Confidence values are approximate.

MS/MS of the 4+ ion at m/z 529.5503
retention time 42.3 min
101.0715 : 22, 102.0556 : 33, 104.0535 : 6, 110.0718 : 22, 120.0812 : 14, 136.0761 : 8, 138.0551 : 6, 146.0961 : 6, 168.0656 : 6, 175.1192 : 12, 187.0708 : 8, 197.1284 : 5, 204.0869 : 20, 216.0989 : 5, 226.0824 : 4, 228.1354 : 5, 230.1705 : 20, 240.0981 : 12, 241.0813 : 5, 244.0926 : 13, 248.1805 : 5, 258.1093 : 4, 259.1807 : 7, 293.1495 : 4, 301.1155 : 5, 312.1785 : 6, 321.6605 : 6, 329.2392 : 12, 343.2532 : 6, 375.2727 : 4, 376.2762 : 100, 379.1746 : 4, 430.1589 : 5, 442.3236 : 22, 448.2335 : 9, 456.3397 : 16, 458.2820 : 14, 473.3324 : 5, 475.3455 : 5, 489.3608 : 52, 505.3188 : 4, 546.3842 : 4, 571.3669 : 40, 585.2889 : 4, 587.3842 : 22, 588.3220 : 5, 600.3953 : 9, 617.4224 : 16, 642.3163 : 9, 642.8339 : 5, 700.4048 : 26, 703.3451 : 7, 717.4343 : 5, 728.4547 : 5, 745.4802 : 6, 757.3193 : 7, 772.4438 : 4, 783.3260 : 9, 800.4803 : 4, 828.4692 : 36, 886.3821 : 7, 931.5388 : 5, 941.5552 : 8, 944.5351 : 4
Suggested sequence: [+229.1629]-VLEEQINEGEQQLK[+229.1629]
Confidence: secure, 99%
PTMs: a TMT 6/10/11-plex tag on the N-terminus and a TMT 6/10/11-plex tag on K14
Molecular formula: C86[13C]8H157N21[15N]2O31
Calculated mass: 2114.1625 Da
Mass error: +4.5 ppm
Share of listed intensity explained: 61%
Bonds covered: 11 of 13
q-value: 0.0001
Labelled peaks: 376.28 [y1], 489.36 [y2], 617.42 [y3], 745.48 [y4], 931.54 [y6], 329.24 [b1], 442.32 [b2], 571.37 [b3], 700.40 [b4], 828.47 [b5], 941.56 [b6], 600.40 [y3-NH3], 728.45 [y4-NH3], 187.07 [int(EG)], 216.10 [int(NE-CO)], 226.08 [int(NE-H2O)], 228.14 [int(IN)], 240.10 [int(EQ-H2O)], 244.09 [int(NE)], 258.11 [int(EQ)], 301.12 [int(NEG)], 430.16 [int(NEGE)], 101.07 [immonium Q], 102.06 [immonium E], 230.17 [whole tag]

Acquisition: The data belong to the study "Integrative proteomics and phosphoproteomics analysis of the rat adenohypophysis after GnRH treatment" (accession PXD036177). Taxon: Rattus norvegicus. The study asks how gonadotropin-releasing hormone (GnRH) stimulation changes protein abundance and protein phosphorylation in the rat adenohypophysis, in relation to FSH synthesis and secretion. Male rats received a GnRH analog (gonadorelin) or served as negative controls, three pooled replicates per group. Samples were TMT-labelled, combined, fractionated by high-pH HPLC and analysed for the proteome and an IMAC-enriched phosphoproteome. Recorded for this sample: material: adenohypophysis; multiplexed conditions: negative control and GnRH (gonadorelin) treated. Digestion enzyme: trypsin. Acquired on Q Exactive HF with HCD.